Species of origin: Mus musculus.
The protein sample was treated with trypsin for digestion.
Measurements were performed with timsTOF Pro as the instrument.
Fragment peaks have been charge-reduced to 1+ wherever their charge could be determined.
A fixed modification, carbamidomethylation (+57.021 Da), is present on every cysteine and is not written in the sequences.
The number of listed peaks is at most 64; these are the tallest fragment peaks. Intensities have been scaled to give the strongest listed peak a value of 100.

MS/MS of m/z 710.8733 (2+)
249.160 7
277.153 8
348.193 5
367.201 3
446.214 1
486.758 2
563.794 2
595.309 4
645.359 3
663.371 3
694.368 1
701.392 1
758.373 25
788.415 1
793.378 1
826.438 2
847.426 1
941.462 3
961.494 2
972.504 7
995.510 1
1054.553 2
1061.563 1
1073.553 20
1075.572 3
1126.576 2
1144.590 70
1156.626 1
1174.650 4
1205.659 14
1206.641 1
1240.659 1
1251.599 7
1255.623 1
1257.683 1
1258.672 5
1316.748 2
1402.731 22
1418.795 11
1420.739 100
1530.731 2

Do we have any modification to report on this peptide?
Yes, namely hydroxyisobutyrylation on K5.

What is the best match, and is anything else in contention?
YIATK(hib)YDLYGK
Posterior probability: 0.90

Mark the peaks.
367.201 y3 | 595.309 y5 | 758.373 y6 | 972.504 y7 | 486.758 y7 2+ | 1073.553 y8 | 1144.590 y9 | 1257.683 y10 | 277.153 b2 | 348.193 b3 | 663.371 b5 | 826.438 b6 | 941.462 b7 | 1054.553 b8 | 1126.576 y9-H2O | 563.794 y9-H2O 2+ | 1240.659 y10-NH3 | 645.359 b5-H2O | 249.160 a2 | 1420.739 parent

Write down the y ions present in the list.
y3, y5, y6, y7, y8, y9 and y10.